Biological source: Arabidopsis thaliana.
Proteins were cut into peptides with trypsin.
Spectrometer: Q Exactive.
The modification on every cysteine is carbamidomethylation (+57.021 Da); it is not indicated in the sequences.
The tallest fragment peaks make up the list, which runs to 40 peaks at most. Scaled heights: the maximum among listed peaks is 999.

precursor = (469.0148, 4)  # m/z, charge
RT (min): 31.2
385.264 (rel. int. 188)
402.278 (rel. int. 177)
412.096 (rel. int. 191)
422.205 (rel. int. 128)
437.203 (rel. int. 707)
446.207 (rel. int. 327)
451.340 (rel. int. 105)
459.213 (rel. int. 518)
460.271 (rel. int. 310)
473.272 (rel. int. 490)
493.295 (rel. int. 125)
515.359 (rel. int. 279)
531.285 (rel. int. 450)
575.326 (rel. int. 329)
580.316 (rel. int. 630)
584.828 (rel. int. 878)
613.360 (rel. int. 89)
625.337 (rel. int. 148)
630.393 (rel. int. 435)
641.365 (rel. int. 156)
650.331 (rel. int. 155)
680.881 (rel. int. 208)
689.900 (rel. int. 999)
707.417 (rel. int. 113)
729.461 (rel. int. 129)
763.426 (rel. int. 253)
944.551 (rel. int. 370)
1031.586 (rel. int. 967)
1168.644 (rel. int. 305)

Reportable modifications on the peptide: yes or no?
None to report.

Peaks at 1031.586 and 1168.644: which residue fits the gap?
The interval measures 137.058 and matches histidine (H), residue mass 137.059.

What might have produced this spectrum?
LFSFPLHSSQVDIVKR
Probability: 99%

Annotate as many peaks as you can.
689.900  y(12)^2
1031.586  y(9)
584.828  y(10)^2
630.393  y(5)
944.551  y(8)
460.271  y(12)^3
1168.644  y(10)
515.359  y(4)
763.426  y(13)^2
680.881  y(12)-18^2
402.278  y(3)
641.365  y(11)^2
729.461  y(6)
613.360  y(5)-17

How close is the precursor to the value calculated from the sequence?
The expected m/z is 469.0137, making the error +2.3 ppm.

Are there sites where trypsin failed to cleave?
Count: 1. Location: after K15.